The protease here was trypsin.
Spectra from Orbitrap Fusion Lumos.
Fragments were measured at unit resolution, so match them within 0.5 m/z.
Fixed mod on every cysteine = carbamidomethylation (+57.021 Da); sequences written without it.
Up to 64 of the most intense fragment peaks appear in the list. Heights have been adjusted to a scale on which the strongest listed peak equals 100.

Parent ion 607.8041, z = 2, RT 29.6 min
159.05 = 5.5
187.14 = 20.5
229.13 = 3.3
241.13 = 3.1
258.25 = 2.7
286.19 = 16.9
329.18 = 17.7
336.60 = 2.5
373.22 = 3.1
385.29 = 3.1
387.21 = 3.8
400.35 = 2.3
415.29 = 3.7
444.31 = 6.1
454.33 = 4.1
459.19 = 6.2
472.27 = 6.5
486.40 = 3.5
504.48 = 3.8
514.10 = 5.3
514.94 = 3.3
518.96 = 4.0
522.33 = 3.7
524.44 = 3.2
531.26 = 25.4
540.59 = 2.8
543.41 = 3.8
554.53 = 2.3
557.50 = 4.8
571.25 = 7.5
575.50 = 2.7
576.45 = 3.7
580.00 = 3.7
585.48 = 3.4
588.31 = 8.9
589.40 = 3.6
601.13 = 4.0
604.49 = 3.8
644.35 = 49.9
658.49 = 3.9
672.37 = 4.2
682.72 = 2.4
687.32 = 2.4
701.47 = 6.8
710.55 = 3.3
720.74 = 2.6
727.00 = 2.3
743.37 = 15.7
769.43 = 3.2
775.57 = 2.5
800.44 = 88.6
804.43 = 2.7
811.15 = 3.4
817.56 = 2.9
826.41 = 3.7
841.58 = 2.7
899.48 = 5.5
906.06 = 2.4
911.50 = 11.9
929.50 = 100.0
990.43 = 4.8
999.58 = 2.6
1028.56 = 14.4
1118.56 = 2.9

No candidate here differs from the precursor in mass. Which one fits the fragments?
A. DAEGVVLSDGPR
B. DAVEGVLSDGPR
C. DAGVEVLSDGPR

DAVEGVLSDGPR, option B. Per candidate, the matched b and y ions number 12 for A, 15 for B and 11 for C.

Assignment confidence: 0.99
Peaks accounted for: 159.05 [a2+]; 187.14 [b2+]; 258.25 [a3+]; 286.19 [b3+]; 329.18 [y3+]; 387.21 [a4+]; 415.29 [b4+]; 454.33 [b5-H2O+]; 472.27 [b5+]; 531.26 [y5+]; 571.25 [b6+]; 644.35 [y6+]; 743.37 [y7+]; 800.44 [y8+]; 911.50 [y9-H2O+]; 929.50 [y9+]; 1028.56 [y10+]